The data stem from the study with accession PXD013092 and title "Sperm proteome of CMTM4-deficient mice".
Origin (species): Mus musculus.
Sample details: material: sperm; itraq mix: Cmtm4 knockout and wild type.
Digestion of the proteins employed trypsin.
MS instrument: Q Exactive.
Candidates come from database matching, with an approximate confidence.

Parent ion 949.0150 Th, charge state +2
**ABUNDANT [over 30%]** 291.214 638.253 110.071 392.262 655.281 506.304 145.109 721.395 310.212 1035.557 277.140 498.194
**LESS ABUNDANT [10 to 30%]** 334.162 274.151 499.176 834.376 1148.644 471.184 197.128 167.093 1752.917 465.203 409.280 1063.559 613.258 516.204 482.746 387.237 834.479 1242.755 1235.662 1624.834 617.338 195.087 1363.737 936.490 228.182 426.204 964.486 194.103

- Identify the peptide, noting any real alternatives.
  1) [+42.0106]-MMGHRPVLVLSQNTK[+144.1021] [confident]

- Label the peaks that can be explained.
  291.214 -> y1 +K[+144.1021] | 392.262 -> y2 +T | 506.304 -> y3 +N | 721.395 -> y5 +SQ | 834.479 -> y6 +L | 1242.755 -> y10 | 499.176 -> b4 | 655.281 -> b5 +R | 426.204 -> b7²⁺ +PV | 964.486 -> b8 +L | 482.746 -> b8²⁺ | 1063.559 -> b9 +V | 617.338 -> y4-NH3 | 638.253 -> b5-NH3 | 834.376 -> b7-NH3 | 471.184 -> a4 | 936.490 -> a8 | 1035.557 -> a9 | 167.093 -> GH-CO internal | 195.087 -> GH internal | 197.128 -> PV internal | 310.212 -> PVL internal | 409.280 -> PVLV internal | 110.071 -> immonium H | 145.109 -> whole tag

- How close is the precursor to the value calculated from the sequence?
  Compared with the calculated m/z (949.0170), the error amounts to -2.2 ppm.

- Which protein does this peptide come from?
  T-complex protein 1 subunit gamma (Cct3, P80318), residues 1 to 15; the same sequence is also encoded elsewhere (other genes: 1).

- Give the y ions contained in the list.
  y1, y2, y3, y5, y6 and y10.

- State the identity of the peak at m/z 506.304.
  That peak, m/z 506.304, is y3: the last 3 residues (NTK), charge 1+.